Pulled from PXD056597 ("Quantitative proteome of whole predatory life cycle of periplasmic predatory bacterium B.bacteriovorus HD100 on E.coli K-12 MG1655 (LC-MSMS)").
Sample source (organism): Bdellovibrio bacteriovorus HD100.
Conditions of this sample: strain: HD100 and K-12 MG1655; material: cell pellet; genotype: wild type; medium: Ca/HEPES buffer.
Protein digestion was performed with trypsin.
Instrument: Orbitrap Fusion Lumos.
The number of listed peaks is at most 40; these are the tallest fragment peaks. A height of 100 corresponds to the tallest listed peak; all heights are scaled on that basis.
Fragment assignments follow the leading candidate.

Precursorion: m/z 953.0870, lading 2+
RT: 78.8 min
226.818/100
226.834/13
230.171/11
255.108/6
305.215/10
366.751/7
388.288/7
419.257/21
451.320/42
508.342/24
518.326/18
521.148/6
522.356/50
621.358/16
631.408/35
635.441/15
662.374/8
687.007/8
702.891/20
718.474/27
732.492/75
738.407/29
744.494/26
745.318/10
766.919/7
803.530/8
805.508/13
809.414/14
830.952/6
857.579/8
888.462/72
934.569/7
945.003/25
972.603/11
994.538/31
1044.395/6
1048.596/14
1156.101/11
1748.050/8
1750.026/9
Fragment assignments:
- 305.215: intact tag
- 419.257: b1
- 451.320: y1
- 508.342: y2
- 518.326: b2
- 631.408: b3
- 718.474: y4
- 744.494: b4
- 805.508: y5
- 857.579: b5
- 972.603: b6
- 1048.596: y7
Matches: {"(tmtpro)-NVLLIDQSPIGK(tmtpro)": "99%"}
Mods: a TMTpro tag on the N-terminus and a TMTpro tag on K12; Molecular formula: C74[13C]14H151N17[15N]4O24; Calculated mass: 1904.1592 Da; Error: +0.1 ppm; Intensity explained: 30%; Protein: UvrABC system protein A (uvrA, Q6MRC9); Observed mass: 1904.159 Da